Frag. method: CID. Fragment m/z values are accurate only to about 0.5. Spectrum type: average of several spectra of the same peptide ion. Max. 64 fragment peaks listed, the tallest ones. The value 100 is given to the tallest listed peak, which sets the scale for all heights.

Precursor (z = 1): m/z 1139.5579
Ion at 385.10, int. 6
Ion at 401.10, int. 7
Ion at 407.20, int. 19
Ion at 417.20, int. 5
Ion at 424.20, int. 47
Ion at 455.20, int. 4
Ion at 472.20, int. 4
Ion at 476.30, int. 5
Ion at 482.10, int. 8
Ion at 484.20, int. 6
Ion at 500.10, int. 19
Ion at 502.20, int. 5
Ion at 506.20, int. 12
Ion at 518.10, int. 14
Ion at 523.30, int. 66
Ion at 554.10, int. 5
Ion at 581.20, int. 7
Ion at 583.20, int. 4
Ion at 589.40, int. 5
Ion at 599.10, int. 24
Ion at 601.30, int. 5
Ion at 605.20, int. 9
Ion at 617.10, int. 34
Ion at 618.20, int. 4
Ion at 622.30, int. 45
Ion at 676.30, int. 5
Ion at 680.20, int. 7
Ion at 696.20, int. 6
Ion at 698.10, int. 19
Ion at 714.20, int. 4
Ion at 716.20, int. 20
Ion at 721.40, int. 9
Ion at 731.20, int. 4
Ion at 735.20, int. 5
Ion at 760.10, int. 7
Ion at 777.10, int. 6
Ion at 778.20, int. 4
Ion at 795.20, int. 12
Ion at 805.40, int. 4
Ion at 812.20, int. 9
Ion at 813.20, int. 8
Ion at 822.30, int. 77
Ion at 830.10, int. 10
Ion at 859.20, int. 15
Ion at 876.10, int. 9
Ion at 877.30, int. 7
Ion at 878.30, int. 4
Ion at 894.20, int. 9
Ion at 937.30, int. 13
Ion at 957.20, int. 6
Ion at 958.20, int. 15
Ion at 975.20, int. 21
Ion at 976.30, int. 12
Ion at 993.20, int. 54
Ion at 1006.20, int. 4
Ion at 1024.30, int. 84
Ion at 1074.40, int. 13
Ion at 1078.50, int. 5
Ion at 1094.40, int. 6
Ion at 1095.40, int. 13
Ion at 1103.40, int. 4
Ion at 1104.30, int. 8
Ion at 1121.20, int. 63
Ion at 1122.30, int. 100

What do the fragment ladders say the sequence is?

The uncharged mass of the precursor at m/z 1139.5579 (1+) is 1138.551 Da.

The y series goes from the C-terminus, and its starting value is water plus a proton (19.018):
y? 424.20: +405.18 = unidentified residues
y? 523.30: +99.10 = V
y? 622.30: +99.00 = V
y? 721.40: +99.10 = V
y? 822.30: +100.90 = T
y? 937.30: +115.00 = D
y? 1024.30: +87.00 = S
Going from the last y ion to the whole peptide (MH+): 115.26 = D

With a proton (1.007) as the starting point, the b ladder from the N-terminus reads:
b? 518.10: +517.09 = unidentified residues
b? 617.10: +99.00 = V
b? 716.20: +99.10 = V
b? 830.10: +113.90 = N
b? 993.20: +163.10 = Y
From the final b ion to the whole peptide (MH+ minus water): 128.35 = K/Q

The peptide in the match is DSDTVVVNYK, at 1138.551 Da by calculation. The ladders do not distinguish K from Q.

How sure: 0.99
What each peak is: 424.20 y3+, 523.30 y4+, 622.30 y5+, 721.40 y6+, 822.30 y7+, 937.30 y8+, 1024.30 y9+, 518.10 b5+, 617.10 b6+, 716.20 b7+, 830.10 b8+, 993.20 b9+, 506.20 y4-NH3+, 605.20 y5-NH3+, 500.10 b5-H2O+, 599.10 b6-H2O+, 698.10 b7-H2O+, 812.20 b8-H2O+, 975.20 b9-H2O+, 1121.20 parent-H2O+, 1122.30 parent-NH3+, 618.20 b6+ isotope, 976.30 b9-H2O+ isotope